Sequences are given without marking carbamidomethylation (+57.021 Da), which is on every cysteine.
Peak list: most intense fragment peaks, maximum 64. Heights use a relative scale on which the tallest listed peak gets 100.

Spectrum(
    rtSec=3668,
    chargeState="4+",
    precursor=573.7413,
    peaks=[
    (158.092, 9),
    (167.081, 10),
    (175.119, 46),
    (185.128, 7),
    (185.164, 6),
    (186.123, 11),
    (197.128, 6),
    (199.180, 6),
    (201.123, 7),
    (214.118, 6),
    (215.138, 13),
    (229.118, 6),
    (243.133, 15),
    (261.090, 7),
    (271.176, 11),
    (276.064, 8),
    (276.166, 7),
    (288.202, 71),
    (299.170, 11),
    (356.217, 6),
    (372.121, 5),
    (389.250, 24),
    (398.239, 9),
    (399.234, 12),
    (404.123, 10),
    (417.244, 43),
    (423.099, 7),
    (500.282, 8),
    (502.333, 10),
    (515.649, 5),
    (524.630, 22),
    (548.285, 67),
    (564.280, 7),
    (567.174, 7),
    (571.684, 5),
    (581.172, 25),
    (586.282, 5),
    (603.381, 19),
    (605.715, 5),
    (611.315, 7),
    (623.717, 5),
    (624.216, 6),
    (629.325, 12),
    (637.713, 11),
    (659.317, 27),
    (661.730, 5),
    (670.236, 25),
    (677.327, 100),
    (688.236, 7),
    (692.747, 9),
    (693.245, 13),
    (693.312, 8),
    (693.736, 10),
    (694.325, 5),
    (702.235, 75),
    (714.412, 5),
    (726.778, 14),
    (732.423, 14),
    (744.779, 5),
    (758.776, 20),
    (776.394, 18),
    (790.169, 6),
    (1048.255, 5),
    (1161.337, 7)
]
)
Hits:
#1 CDM(+15.99)VDDEELLELVEMEIR + a calcium ion in place of two protons (+37.947 Da) (site open) 0.90
Source protein: Elongation factor Tu (tuf, A3DJ00)
Organism: Acetivibrio thermocellus
Peak assignments: {"y1": 175.12, "y2": 288.20, "y3": 417.24, "y4": 548.29, "y5": 677.33, "y6": 776.39, "b2": 276.06, "b3": 423.10, "b6": 790.17, "b8": 1048.26, "b9": 1161.34, "y1-NH3": 158.09, "y2-NH3": 271.18, "y3-H2O": 399.23, "y5-H2O": 659.32, "internal VE-CO": 201.12, "internal EL-CO": 215.14, "internal VE": 229.12, "internal EL": 243.13, "internal EM": 261.09, "internal ELL": 356.22}

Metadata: Conditions of this sample: organism: SEM1b microbial consortium (Ruminiclostridium thermocellum, Coprothermobacter proteolyticus, Methanothermobacter thermautotrophicus and others); material: cells from culture; medium: spruce cellulose medium; time: 18 h. Digestion protease: trypsin. The mass spectrometer used was Q Exactive, with HCD as the fragmentation method.